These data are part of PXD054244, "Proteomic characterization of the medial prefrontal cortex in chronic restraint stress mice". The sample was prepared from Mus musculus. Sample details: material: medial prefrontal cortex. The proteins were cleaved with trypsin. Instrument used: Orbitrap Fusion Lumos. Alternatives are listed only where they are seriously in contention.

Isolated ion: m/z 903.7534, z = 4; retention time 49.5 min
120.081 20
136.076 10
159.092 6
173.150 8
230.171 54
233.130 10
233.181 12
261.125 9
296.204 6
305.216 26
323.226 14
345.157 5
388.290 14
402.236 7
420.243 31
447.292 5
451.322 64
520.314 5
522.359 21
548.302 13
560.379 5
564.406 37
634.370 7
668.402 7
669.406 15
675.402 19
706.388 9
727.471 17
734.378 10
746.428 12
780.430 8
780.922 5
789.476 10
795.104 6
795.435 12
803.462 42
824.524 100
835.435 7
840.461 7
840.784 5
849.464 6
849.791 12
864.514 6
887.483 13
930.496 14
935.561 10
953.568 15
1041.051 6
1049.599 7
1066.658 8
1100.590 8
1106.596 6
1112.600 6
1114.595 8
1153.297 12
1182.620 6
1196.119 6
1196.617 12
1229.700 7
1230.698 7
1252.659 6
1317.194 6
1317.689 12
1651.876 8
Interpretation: [+304.2071]-DQWTK[+304.2071]YEEDK[+304.2071]FYLEPYLK[+304.2071] (0.99)
Modifications: a TMTpro tag on the N-terminus, a TMTpro tag on K5, a TMTpro tag on K10 and a TMTpro tag on K18
Elemental formula: C146[13C]28H259N27[15N]8O46
Calculated monoisotopic mass: 3610.9706 Da
Bond coverage: 13 of 17
Source protein: Cytochrome b-c1 complex subunit 7 (Uqcrb, Q9D855)
Organism: Mus musculus
Neutral mass: 3610.984 Da
Residues whose order the peaks leave open: Y6-E7, E8-F11
Peak identities: 824.524 y4, 451.322 y1, 564.406 y2, 420.243 b1, 305.216 cleaved tag, 120.081 F immonium, 727.471 y3, 953.568 y5, 548.302 b2, 849.791 b12 3+ isotope, 795.435 b11 3+ isotope, 136.076 Y immonium, 734.378 b3, 233.130 internal PY-CO, 935.561 y5-H2O, 261.125 internal PY, 706.388 a3, 1066.658 y6, 780.430 b7 2+, 634.370 b5 2+, 1230.698 y7 isotope, 835.435 b4, 1229.700 y7, 159.092 W immonium, 795.104 b11 3+, 849.464 b12 3+, 520.314 a2